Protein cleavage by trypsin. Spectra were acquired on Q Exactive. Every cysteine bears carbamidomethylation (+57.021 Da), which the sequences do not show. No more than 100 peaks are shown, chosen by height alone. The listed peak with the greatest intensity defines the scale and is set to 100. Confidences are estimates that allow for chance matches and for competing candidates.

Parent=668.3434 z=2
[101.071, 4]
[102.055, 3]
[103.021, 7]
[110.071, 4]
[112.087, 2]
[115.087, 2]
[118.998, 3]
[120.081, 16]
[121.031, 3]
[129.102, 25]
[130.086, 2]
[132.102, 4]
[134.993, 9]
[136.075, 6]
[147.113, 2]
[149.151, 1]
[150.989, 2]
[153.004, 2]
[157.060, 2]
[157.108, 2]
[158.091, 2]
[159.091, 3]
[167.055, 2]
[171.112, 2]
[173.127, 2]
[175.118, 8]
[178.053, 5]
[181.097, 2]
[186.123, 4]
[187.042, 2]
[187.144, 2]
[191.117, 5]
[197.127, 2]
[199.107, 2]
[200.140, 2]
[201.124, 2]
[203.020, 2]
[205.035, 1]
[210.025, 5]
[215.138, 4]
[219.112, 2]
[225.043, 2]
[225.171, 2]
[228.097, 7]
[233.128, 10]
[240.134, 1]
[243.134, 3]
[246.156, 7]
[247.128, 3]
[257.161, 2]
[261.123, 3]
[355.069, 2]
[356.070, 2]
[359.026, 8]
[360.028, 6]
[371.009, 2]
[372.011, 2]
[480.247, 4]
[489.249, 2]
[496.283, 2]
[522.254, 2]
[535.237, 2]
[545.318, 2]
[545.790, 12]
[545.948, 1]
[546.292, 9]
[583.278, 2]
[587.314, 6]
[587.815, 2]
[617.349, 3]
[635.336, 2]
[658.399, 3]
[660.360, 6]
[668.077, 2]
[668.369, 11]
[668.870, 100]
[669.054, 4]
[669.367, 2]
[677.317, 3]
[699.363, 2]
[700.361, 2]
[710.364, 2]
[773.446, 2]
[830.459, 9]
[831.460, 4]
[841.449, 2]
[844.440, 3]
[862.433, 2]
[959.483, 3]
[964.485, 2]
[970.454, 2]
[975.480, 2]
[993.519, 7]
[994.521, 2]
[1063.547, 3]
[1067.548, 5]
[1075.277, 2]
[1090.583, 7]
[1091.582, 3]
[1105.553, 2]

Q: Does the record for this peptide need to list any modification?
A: No, none to report.

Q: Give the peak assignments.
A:
m/z 132.102: y1
m/z 247.128: y2
m/z 489.249: y4
m/z 617.349: y5
m/z 773.446: y7
m/z 830.459: y8
m/z 993.519: y9
m/z 1090.583: y10
m/z 545.790: y10^2
m/z 587.314: y11-H2O^2
m/z 228.097: b3-H2O
m/z 102.055: immonium E
m/z 136.075: immonium Y
m/z 546.292: y10^2 isotope
m/z 587.815: y11-H2O^2 isotope
m/z 831.460: y8 isotope
m/z 994.521: y9 isotope
m/z 1091.582: y10 isotope

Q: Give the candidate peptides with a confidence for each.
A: GSTPYGGVKLEDL, 0.99

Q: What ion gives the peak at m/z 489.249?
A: The identity of the m/z 489.249 peak is y4: the last 4 residues (LEDL), charge 1+.

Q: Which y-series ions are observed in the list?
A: y1, y2, y4, y5, y7, y8, y9 and y10.